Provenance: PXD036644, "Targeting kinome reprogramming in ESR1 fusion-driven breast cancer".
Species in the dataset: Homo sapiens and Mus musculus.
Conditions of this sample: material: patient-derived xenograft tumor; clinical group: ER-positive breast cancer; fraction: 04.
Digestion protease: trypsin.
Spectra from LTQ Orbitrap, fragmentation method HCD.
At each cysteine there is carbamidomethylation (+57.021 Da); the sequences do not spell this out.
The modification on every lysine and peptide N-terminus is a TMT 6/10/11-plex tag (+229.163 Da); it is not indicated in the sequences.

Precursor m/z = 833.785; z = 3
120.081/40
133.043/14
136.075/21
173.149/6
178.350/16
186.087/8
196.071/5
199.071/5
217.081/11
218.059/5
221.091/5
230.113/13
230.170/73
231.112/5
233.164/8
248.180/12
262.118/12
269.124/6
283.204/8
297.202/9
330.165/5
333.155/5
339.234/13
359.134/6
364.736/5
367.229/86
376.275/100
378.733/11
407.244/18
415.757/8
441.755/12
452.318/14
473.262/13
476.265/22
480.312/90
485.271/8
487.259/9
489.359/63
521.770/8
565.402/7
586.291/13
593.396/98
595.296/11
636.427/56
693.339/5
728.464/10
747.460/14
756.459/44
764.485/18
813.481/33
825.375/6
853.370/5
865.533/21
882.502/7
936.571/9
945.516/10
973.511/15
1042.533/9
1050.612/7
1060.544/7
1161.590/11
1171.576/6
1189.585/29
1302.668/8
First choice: HILYGCSEIFNATQFIK
Confidence in the match: uncertain
Could also be: HILYGCSELFNATQFIK (uncertain)
Fragment assignments for the first candidate: {"376.275": "y1", "489.359": "y2", "636.427": "y3", "764.485": "y4", "865.533": "y5", "936.571": "y6", "1050.612": "y7", "367.229": "b1", "480.312": "b2", "593.396": "b3", "297.202": "b3++", "756.459": "b4", "378.733": "b4++", "813.481": "b5", "407.244": "b5++", "973.511": "b6", "487.259": "b6++", "1060.544": "b7", "1189.585": "b8", "595.296": "b8++", "1302.668": "b9", "747.460": "y4-NH3", "1042.533": "b7-H2O", "521.770": "b7-H2O++", "1171.576": "b8-H2O", "586.291": "b8-H2O++", "339.234": "a1", "452.318": "a2", "565.402": "a3", "728.464": "a4", "945.516": "a6", "1161.590": "a8", "186.087": "int. NA", "199.071": "int. SE-H2O", "217.081": "int. SE", "218.059": "int. GC", "221.091": "int. YG", "230.113": "int. TQ", "262.118": "int. FN", "330.165": "int. SEI", "333.155": "int. FNA", "120.081": "imm(F)", "133.043": "imm(C(cam))", "136.075": "imm(Y)", "230.170": "tag ion"}